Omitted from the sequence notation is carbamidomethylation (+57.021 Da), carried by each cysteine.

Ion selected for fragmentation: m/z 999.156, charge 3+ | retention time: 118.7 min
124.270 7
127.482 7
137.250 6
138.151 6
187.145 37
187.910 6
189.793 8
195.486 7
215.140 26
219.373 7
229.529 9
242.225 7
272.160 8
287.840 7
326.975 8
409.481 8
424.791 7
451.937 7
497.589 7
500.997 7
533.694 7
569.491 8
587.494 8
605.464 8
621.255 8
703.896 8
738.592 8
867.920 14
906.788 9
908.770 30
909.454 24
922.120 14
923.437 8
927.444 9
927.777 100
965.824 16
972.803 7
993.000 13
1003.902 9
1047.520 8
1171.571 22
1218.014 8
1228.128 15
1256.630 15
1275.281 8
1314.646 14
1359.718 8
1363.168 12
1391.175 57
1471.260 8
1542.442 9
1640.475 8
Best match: TLGPDGIEK(succ)IHPIGELSSEEEEM(ox)LQK
How sure: 0.35
Could also be: none in contention
Precursor neutral mass: 2994.446 Da
Fragment ions:
m/z 187.15: a2
m/z 215.14: b2
m/z 272.16: b3
m/z 867.92: y15 2+
m/z 927.44: y16-H2O 2+
m/z 993.00: y17 2+
m/z 1171.57: y19 2+
m/z 1228.13: y20 2+
m/z 1256.63: y21 2+
m/z 1391.18: y24 2+

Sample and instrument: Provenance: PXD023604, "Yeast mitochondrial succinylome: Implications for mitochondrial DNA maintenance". The sample was sourced from Saccharomyces cerevisiae. Mitoplast proteins acetone-precipitated, reduced, alkylated, trypsin-digested, oxidised with H2O2, C18 SPE; 5% kept for protein background, 95% enriched with anti-succinyllysine antibody resin; LC-MS/MS on LTQ Orbitrap Elite. Sample conditions: material: mitochondria (mitoplasts); genotype: wild type; extract: anti-succinyllysine enrichment. The digesting enzyme was trypsin. The peptide ions were fragmented by HCD; the mass spectrometer was LTQ Orbitrap Elite.